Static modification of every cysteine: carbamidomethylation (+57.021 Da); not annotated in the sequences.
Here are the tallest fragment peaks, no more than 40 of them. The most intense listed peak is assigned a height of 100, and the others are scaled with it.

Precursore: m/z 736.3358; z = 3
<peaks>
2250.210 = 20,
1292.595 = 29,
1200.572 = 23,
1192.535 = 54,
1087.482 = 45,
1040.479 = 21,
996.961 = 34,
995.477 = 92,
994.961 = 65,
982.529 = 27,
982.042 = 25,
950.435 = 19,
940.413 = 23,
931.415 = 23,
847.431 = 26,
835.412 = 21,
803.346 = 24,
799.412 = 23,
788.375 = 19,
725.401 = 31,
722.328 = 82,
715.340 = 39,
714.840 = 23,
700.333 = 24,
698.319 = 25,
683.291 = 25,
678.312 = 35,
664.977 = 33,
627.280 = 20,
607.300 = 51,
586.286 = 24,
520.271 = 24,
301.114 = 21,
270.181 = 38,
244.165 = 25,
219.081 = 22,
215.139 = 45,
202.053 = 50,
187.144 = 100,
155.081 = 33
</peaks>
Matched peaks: 155.08 b2-CH4SO; 219.08 b2; 301.11 internal GEN; 520.27 y5; 607.30 y6; 714.84 y13^2; 715.34 b7-CH4SO; 722.33 y7; 788.38 y14^2; 835.41 y8; 994.96 y18^2; 1192.54 y11
Hits:
  AM[Oxidation]GENIFHVNENIDSGTNTK | 90%
PTMs: oxidation on M2 | Elemental formula: C91H143N27O35S | Calculated monoisotopic mass: 2205.9961 Da | Error: -4.7 ppm | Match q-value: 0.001 | Species: Bacillus atrophaeus | Observed mass: 2205.986 Da | Residues whose order the peaks leave open: A1-M2, G3-I6, H8-V9, N10-N12, G16-K20

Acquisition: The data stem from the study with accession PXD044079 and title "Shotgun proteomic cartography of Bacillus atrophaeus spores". The biological material was derived from Bacillus atrophaeus ATCC 9372. Sample conditions: strain: ATCC 9372; material: spores; extract: SDS-PAGE single band, trypsin digest. The proteins were cleaved with trypsin. The instrument was Q Exactive HF.